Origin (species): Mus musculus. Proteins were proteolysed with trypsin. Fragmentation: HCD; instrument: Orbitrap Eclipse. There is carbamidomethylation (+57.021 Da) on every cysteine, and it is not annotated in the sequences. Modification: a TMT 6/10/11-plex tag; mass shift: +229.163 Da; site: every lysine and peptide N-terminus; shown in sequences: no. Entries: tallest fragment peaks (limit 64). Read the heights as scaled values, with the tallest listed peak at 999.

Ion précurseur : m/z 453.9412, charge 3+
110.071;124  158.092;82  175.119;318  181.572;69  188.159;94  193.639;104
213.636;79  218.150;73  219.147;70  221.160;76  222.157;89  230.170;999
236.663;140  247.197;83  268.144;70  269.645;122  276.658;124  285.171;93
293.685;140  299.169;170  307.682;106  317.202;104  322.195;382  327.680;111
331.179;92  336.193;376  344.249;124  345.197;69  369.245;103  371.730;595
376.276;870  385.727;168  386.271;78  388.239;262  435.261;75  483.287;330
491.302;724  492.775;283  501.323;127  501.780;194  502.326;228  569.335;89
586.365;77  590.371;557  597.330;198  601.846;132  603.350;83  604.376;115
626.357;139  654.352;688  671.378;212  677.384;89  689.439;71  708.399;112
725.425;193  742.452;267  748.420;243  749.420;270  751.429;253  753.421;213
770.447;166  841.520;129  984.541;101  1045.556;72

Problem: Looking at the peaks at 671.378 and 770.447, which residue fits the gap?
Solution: The spacing of 99.069 matches valine (V), whose residue mass is 99.068.

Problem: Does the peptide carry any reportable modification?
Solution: No, there is none to report.

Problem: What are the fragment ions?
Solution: 376.276 y1, 491.302 y2, 590.371 y3, 689.439 y4, 386.271 b1, 193.639 b1^2, 307.682 b3^2, 671.378 b4, 336.193 b4^2, 770.447 b5, 385.727 b5^2, 435.261 b6^2, 984.541 b7, 492.775 b7^2, 483.287 b2-17, 597.330 b3-17, 299.169 b3-17^2, 654.352 b4-17, 327.680 b4-17^2, 753.421 b5-17, 586.365 a3, 742.452 a5, 230.170 cleaved tag

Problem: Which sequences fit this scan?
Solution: RNNGVVDK 99%